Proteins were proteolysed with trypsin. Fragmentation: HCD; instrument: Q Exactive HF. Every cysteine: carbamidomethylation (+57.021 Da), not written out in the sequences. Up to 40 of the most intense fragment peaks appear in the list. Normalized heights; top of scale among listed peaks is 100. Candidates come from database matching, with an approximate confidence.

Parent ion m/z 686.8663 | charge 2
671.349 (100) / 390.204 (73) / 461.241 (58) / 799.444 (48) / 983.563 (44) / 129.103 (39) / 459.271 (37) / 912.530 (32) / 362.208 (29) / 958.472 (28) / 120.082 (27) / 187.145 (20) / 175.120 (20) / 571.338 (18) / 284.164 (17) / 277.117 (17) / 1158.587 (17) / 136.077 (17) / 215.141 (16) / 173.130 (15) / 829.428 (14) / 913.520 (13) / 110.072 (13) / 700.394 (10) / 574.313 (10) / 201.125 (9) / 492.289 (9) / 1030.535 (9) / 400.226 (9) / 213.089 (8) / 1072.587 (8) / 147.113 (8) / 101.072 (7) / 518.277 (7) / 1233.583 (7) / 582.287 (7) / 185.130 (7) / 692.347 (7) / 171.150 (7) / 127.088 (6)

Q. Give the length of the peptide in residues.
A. 11 residues.

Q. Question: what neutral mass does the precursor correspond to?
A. The value is 1371.718 Da, the product of (m/z − 1.00728) and 2.

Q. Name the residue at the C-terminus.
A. R, that is, arginine.

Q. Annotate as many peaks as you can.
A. {"y1": 175.120, "y4": 571.338, "y6": 829.428, "y7": 958.472, "y9": 1158.587, "b2": 215.141, "b3-H2O": 284.164, "a2": 187.145}

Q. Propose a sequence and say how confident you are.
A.
1. LTSIEEEPLWR 99%